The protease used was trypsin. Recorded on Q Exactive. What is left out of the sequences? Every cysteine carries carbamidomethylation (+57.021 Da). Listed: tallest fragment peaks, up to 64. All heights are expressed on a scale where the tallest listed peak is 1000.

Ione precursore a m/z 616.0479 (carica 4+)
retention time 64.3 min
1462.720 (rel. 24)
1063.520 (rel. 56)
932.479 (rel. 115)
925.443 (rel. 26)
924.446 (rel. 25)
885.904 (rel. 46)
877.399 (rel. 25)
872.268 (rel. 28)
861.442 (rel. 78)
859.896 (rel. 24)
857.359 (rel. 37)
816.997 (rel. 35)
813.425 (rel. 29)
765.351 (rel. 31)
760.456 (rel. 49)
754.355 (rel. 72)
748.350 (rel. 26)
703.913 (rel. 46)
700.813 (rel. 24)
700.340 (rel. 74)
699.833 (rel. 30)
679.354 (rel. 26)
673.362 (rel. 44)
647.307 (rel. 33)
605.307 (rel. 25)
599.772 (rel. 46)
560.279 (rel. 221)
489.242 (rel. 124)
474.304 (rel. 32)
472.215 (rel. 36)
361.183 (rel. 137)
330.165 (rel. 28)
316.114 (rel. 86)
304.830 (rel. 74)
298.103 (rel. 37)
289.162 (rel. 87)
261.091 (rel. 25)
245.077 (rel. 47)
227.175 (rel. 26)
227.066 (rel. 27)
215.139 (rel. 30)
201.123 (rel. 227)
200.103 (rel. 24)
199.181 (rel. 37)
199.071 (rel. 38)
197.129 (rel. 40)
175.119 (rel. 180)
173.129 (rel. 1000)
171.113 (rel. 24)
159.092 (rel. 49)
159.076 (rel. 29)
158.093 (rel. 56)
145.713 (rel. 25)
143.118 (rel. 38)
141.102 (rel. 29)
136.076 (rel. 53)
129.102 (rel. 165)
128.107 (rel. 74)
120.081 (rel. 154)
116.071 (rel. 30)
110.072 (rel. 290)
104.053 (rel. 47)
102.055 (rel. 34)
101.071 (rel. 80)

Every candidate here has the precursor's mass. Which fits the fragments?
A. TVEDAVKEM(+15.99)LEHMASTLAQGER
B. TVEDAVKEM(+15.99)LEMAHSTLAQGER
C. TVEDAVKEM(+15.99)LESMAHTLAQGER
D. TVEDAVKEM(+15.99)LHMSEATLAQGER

A, sequence TVEDAVKEM(+15.99)LEHMASTLAQGER. Matched fragment ions of the b and y series: 14 for A, 10 for B, 9 for C and 9 for D.

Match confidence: 98%
Fragment annotation: immonium Q 101.071; immonium E 102.055; immonium M 104.053; immonium H 110.072; AV-CO internal 143.118; y1-NH3 158.093; AS internal 159.076; AV internal 171.113; a2 173.129; y1 175.119; TL-H2O internal 197.129; AQ internal 200.103; b2 201.123; TL internal 215.139; ED-H2O internal 227.066; ED internal 245.077; EDA-H2O internal 298.103; EDA internal 316.114; b3 330.165; y3 361.183; y4-NH3 472.215; y4 489.242; y5 560.279; y6 673.362; b12²⁺ 699.833; y20³⁺ 754.355; b13²⁺ 765.351; y15²⁺ 859.896; y8 861.442; b16-H2O²⁺ 885.904; y9 932.479; y10 1063.520